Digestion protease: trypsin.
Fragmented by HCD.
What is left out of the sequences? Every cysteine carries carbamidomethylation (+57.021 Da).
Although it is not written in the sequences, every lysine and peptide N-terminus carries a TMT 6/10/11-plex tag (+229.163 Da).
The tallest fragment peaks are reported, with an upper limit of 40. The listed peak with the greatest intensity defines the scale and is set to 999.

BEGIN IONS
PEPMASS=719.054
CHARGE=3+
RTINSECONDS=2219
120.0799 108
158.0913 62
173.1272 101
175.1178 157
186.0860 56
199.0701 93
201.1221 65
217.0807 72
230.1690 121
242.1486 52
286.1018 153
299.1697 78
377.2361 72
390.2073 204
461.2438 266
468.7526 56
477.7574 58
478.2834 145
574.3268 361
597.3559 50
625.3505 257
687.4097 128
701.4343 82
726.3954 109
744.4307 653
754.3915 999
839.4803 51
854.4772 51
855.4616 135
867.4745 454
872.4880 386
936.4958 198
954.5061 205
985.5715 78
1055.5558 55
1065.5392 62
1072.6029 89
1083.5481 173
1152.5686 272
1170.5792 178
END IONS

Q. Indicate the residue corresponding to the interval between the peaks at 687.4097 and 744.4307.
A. The distance between the peaks is 57.0210, which fits the residue mass of glycine (G), 57.0215.

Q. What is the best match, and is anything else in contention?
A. {"FTFELSESLQGILAGSAR": "99%"}

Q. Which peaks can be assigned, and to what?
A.
754.3915  b4
744.4307  y8
867.4745  b5
872.4880  y9
574.3268  y6
1152.5686  b8-H2O
461.2438  y5
625.3505  b3
954.5061  b6
390.2073  y4
936.4958  b6-H2O
1170.5792  b8
1083.5481  b7
175.1178  y1
478.2834  b2
855.4616  y9-NH3
687.4097  y7
230.1690  whole tag
726.3954  a4
120.0799  Imm-F
173.1272  internal LS-CO
199.0701  internal SE-H2O
1072.6029  y11
299.1697  internal LQG
985.5715  y10
217.0807  internal SE
377.2361  b1
201.1221  internal LS
1065.5392  b7-H2O
158.0913  y1-NH3
186.0860  internal QG
1055.5558  a7
242.1486  internal LQ
839.4803  a5
854.4772  y9-H2O
597.3559  a3

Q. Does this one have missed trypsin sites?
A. None present.

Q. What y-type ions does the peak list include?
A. y1, y4, y5, y6, y7, y8, y9, y10 and y11.

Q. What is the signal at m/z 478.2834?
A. The peak at m/z 478.2834 belongs to b2, i.e. the first 2 residues (FT), charge 1+.